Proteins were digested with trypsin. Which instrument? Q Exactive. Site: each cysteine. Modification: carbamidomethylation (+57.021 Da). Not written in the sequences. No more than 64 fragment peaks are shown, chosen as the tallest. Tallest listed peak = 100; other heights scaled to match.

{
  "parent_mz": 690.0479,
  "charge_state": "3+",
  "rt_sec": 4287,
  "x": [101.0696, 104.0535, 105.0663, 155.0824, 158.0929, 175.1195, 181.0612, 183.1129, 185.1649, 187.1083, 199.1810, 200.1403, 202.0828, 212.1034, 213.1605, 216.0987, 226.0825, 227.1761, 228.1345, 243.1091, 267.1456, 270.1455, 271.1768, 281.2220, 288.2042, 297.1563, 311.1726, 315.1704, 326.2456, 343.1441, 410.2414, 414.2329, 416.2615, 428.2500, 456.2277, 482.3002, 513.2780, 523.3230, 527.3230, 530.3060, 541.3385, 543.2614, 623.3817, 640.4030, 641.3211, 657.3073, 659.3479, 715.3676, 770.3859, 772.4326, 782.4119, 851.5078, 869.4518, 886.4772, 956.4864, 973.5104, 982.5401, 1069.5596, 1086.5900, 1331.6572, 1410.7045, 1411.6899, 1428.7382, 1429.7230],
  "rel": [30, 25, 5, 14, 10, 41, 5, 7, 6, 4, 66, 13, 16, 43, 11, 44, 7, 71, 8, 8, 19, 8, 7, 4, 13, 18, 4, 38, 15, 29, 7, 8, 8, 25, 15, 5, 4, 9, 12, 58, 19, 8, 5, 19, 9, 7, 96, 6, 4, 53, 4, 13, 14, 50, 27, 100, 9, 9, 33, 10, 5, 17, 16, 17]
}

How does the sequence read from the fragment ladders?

The precursor at m/z 690.0479, charge 3+, has a neutral mass of 2067.122 Da.

Beginning at water plus a proton (19.018), read the y ions from the C-terminus:
y1 175.1195: +156.1017 = R
y2 288.2042: +113.0847 = L/I
y3 416.2615: +128.0573 = Q
y4 530.3060: +114.0445 = N
y5 659.3479: +129.0419 = E
y6 772.4326: +113.0847 = L/I
y7 886.4772: +114.0446 = N
y8 973.5104: +87.0332 = S
y9 1086.5900: +113.0796 = L/I
y? 1428.7382: +342.1482 = unidentified residues
Mass difference, last y ion to MH+: 639.39 = unidentified residues

b ladder as read from the N-terminus, with a proton (1.007) as the base:
b2 227.1761: +226.1688 = tentatively L/I + L/I
b3 326.2456: +99.0695 = V
b5 541.3385: +215.0929 = a gap (could be N + T, or Q + S, in either order)
b6 640.4030: +99.0645 = V
b? 851.5078: +211.1048 = a gap (could be N + P, in either order)
b? 982.5401: +131.0323 = M

The steps fix [226.1688 Da]V[215.0929 Da]V[211.1048 Da]MLSNLENQLR, where a mass stands for residues that they leave open. Leu and Ile weigh the same, so both are written L.

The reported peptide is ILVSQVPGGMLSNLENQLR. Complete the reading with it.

- IL: calculated 226.168, observed 226.1688
- SQ: calculated 215.091, observed 215.0929
- PGG: calculated 211.096, observed 211.1048
Whole peptide: calculated 2067.115 Da, measured 2067.122.

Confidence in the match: 99%
Ions assigned:
  175.1195 y1
  288.2042 y2
  416.2615 y3
  530.3060 y4
  659.3479 y5
  772.4326 y6
  886.4772 y7
  973.5104 y8
  1086.5900 y9
  1428.7382 y13
  227.1761 b2
  326.2456 b3
  541.3385 b5
  640.4030 b6
  851.5078 b9
  982.5401 b10
  158.0929 y1-NH3
  271.1768 y2-NH3
  513.2780 y4-NH3
  869.4518 y7-NH3
  956.4864 y8-NH3
  1069.5596 y9-NH3
  1410.7045 y13-H2O
  1411.6899 y13-NH3
  523.3230 b5-H2O
  623.3817 b6-NH3
  199.1810 a2
  155.0824 internal-PG
  185.1649 internal-LV-CO
  187.1083 internal-VS
  200.1403 internal-QV-CO
  202.0828 internal-SN
  212.1034 internal-PGG
  213.1605 internal-LV
  216.0987 internal-SQ
  228.1345 internal-QV
  243.1091 internal-NQ
  311.1726 internal-VPGG
  343.1441 internal-PGGM
  414.2329 internal-VSQV
  428.2500 internal-LVSQ
  456.2277 internal-PGGML
  543.2614 internal-PGGMLS
  104.0535 imm. M